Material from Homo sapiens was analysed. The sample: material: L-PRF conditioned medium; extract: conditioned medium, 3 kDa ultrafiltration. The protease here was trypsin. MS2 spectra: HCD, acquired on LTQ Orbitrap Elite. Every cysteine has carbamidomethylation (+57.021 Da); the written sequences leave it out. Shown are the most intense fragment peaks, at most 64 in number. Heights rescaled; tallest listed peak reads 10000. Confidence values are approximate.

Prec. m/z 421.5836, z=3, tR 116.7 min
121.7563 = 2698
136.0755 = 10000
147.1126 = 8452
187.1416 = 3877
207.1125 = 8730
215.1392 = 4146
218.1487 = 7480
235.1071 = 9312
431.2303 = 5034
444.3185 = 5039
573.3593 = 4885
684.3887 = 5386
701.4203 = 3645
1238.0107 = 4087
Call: AYLTIQELLAK
Confidence in the match: secure, 99%
Modifications: none; Elemental formula: C59H99N13O17; Explained intensity: 87%; Cleavages seen: 6 of 10; Neutral mass: 1261.729 Da; Peptide ends: one end was not made by the enzyme; Order not shown by the fragments: A1-Y2, L3-I5
Ion assignments:
| m/z | ion |
|---|---|
| 147.11 | y1 |
| 218.15 | y2 |
| 444.32 | y4 |
| 573.36 | y5 |
| 701.42 | y6 |
| 235.11 | b2 |
| 684.39 | y6-NH3 |
| 431.23 | b4-H2O |
| 207.11 | a2 |
| 215.14 | int(LT) |
| 136.08 | immonium Y |